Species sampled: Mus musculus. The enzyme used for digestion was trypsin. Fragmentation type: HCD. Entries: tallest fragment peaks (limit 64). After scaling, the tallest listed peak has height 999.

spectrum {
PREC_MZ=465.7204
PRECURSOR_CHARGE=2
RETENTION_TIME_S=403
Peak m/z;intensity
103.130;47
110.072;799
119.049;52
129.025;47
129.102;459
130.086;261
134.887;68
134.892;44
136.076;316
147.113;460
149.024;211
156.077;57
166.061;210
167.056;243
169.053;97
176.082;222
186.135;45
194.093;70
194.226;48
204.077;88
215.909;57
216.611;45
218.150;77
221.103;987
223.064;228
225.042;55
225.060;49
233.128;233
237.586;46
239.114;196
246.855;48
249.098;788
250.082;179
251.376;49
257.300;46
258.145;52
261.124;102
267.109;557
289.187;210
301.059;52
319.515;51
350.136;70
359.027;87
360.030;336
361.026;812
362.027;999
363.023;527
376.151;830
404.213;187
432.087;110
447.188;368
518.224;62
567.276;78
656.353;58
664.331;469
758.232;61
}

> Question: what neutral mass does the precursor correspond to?
Taking the proton mass 1.00728 off the m/z and then multiplying by 2 gives 929.426 Da.

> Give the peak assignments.
y1 +K 147.113, y2 +A 218.150, y3 +A 289.187, y4 +D 404.213, y5 +Y 567.276, y6 +P 664.331, b2 +EH 267.109, y1-H2O 129.102, y1-NH3 130.086, b2-H2O 249.098, a2 239.114, YDA internal 350.136, PYD internal 376.151, PYDA internal 447.188, PYDAA internal 518.224, imm H 110.072, imm Y 136.076

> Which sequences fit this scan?
- EHPYDAAK	99%

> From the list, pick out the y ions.
y1, y2, y3, y4, y5 and y6.

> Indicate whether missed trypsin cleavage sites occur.
No.

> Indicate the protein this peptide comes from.
V-type proton ATPase subunit F (Atp6v1f, Q9D1K2), residues 95 to 102.